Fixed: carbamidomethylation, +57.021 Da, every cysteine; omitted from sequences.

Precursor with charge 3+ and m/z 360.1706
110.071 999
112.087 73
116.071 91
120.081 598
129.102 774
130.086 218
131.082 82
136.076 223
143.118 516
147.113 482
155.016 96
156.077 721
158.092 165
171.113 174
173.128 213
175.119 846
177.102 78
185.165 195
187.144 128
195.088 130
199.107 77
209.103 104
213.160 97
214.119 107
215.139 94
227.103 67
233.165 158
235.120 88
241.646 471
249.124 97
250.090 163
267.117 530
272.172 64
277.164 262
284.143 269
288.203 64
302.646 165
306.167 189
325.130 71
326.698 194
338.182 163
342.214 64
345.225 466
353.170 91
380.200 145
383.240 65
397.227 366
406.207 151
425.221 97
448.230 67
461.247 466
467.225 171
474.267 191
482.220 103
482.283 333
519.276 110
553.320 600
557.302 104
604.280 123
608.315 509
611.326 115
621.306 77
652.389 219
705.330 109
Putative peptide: PEFTHEYR
Est. probability: 0.99
Modified residues: none
Chemical formula: C49H67N13O15
Precursor mass error: +1.9 ppm
Share of listed intensity explained: 26%
Cleavages seen: 6 of 7
Neutral mass: 1077.490 Da
Termini: one end was not made by the enzyme
Explained peaks:
110.071 999 imm(H)
112.087 73 imm(R-NH3)
116.071 91 unknown
120.081 598 imm(F)
129.102 774 unknown
130.086 218 unknown
131.082 82 unknown
136.076 223 imm(Y)
143.118 516 unknown
147.113 482 unknown
155.016 96 unknown
156.077 721 unknown
158.092 165 y1-NH3+
171.113 174 unknown
173.128 213 unknown
175.119 846 y1+
177.102 78 unknown
185.165 195 unknown
187.144 128 unknown
195.088 130 unknown
199.107 77 a2+
209.103 104 unknown
213.160 97 unknown
214.119 107 unknown
215.139 94 unknown
227.103 67 b2+
233.165 158 unknown
235.120 88 unknown
241.646 471 unknown
249.124 97 unknown
250.090 163 unknown
267.117 530 unknown
272.172 64 unknown
277.164 262 unknown
284.143 269 unknown
288.203 64 unknown
302.646 165 y4++
306.167 189 unknown
325.130 71 unknown
326.698 194 unknown
338.182 163 y2+
342.214 64 unknown
345.225 466 unknown
353.170 91 y5++
380.200 145 unknown
383.240 65 unknown
397.227 366 unknown
406.207 151 unknown
425.221 97 unknown
448.230 67 unknown
461.247 466 unknown
467.225 171 y3+
474.267 191 unknown
482.220 103 y7-H2O++
482.283 333 unknown
519.276 110 unknown
553.320 600 unknown
557.302 104 unknown
604.280 123 y4+
608.315 509 unknown
611.326 115 unknown
621.306 77 unknown
652.389 219 unknown
705.330 109 y5+

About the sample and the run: Proteolytic enzyme: trypsin. Instrument and fragmentation method: Orbitrap Exploris 480, HCD.